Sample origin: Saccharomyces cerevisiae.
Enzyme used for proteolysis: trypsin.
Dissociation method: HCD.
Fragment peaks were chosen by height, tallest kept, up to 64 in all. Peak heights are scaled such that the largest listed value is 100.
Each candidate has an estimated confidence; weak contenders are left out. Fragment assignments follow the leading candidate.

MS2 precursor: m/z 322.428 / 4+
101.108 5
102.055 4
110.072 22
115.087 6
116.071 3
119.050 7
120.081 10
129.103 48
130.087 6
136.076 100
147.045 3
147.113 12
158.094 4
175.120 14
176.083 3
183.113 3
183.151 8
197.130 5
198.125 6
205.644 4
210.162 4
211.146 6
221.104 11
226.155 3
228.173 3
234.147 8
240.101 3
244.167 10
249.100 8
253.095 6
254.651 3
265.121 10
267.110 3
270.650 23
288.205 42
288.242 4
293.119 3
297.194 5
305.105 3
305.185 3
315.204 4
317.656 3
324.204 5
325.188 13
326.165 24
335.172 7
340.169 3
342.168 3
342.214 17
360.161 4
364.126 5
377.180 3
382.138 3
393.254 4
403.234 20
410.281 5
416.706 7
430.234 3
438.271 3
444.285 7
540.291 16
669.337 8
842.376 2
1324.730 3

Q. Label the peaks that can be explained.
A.
175.120: y1 +R
288.205: y2 +L
403.234: y3 +D
540.291: y4 +H
270.650: y4++
669.337: y5 +E
335.172: y5++
416.706: y6++ +Y
228.173: b2 +KV
342.214: b3 +N
158.094: y1-NH3
326.165: y5-H2O++
210.162: b2-H2O
211.146: b2-NH3
324.204: b3-H2O
325.188: b3-NH3
438.271: b4-NH3
101.108: a1
249.100: int(EH-H2O)
253.095: int(HD)
267.110: int(EH)
364.126: int(EHD-H2O)
382.138: int(EHD)
102.055: Imm-E
110.072: Imm-H
136.076: Imm-Y

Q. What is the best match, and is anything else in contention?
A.
1) KVNIYEHDLR 99%

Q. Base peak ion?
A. The annotation at m/z 136.076 is Imm-Y, which stands for the immonium ion of tyrosine.

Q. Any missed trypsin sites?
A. 1 skipped, after K1.